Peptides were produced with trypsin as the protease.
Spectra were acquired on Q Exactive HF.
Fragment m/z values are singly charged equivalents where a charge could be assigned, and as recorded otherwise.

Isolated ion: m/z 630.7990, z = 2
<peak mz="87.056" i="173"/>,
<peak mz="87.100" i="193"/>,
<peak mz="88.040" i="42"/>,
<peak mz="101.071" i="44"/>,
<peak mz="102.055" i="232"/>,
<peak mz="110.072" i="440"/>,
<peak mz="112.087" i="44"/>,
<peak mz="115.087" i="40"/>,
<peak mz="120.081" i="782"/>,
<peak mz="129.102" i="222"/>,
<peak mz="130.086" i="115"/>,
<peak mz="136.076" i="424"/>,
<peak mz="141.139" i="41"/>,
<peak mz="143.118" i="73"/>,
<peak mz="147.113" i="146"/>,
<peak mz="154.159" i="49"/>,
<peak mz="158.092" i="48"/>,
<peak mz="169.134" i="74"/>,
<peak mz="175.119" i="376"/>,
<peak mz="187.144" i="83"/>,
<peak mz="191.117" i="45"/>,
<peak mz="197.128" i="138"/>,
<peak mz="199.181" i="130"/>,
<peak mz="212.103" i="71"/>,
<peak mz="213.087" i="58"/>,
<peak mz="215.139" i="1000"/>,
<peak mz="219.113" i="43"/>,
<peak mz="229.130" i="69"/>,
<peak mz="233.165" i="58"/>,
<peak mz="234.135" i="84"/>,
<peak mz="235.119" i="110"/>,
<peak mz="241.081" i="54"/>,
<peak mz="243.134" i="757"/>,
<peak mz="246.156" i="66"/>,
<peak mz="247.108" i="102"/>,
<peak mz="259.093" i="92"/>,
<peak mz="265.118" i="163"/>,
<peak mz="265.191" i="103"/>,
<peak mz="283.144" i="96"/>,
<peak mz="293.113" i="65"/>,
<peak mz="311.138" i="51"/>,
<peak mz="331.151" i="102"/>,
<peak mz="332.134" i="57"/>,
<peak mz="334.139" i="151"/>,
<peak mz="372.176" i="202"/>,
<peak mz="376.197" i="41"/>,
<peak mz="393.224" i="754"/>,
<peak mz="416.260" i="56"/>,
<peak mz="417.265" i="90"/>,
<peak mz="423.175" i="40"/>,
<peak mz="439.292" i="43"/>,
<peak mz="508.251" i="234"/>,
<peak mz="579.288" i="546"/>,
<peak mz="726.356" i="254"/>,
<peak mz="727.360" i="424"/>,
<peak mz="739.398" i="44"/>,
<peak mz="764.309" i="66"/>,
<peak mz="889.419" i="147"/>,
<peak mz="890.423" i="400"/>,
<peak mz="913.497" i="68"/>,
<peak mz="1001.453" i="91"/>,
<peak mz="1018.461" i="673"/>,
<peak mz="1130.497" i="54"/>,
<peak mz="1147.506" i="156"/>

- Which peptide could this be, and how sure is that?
  - LEEYFADFAR: 99%

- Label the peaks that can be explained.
  88.040 imm D, 102.055 imm E, 112.087 imm R-NH3, 120.081 imm F, 136.076 imm Y, 158.092 y1-NH3, 175.119 y1, 191.117 int(FA-CO), 215.139 a2, 219.113 int(FA), 229.130 y2-NH3, 241.081 int(EE-H2O), 243.134 b2, 246.156 y2, 259.093 int(EE), 265.118 int(EY-CO), 283.144 int(YF-CO), 293.113 int(EY), 311.138 int(YF), 334.139 int(FAD), 372.176 b3, 376.197 y3-NH3, 393.224 y3, 508.251 y4, 579.288 y5, 726.356 y6, 889.419 y7, 1018.461 y8, 1147.506 y9

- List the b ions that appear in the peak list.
  b2 and b3.

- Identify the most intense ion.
  The signal at m/z 215.139 is annotated a2: the first 2 residues (LE), charge 1+, minus CO.

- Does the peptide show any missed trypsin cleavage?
  No missed cleavages.